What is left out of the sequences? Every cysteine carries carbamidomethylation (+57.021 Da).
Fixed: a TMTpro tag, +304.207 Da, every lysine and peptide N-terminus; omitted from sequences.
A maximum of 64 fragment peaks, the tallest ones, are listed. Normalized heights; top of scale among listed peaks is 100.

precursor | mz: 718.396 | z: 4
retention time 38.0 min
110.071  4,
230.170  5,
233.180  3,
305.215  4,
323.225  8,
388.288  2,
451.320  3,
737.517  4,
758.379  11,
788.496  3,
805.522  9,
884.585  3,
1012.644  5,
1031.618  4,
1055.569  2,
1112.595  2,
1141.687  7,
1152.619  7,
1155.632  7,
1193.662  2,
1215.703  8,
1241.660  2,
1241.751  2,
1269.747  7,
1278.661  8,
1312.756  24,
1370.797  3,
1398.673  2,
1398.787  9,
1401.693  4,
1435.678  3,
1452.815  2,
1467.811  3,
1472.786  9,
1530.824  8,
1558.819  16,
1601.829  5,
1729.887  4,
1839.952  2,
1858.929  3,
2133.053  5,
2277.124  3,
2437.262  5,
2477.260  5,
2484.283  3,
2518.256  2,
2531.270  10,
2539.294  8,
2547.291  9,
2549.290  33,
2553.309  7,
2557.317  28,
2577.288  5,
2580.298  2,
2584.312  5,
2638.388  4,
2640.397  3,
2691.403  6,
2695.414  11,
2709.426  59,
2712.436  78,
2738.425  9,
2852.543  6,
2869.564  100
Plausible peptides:
1. KFQEQECPPSPEPTRK [99%]
Modifications: only the fixed ones
Theoretical neutral mass: 2869.5578 Da
Bond coverage: 11 of 15
Stretches of unproven order: P9-S10, P11-E12, P13-R15
Peak annotations: 451.32 = y1; 805.52 = y4; 1031.62 = y6; 1215.70 = y8; 1312.76 = y9; 1472.79 = y10; 1601.83 = y11; 1729.89 = y12; 1858.93 = y13; 737.52 = b1; 884.59 = b2; 1012.64 = b3; 1141.69 = b4; 1269.75 = b5; 1398.79 = b6; 1558.82 = b7; 1839.95 = b10; 788.50 = y4-NH3; 1241.75 = a5; 1370.80 = a6; 1530.82 = a7; 305.22 = cleaved tag

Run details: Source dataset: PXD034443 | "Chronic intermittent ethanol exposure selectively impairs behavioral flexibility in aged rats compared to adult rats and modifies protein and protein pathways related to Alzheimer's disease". Taxon: Rattus norvegicus. Sample conditions: material: hippocampus; time: aged (70 weeks old at start); tmt mix: ethanol gavage and water gavage rats; fraction: 6. Enzyme: trypsin. The mass spectrometer was Q Exactive HF.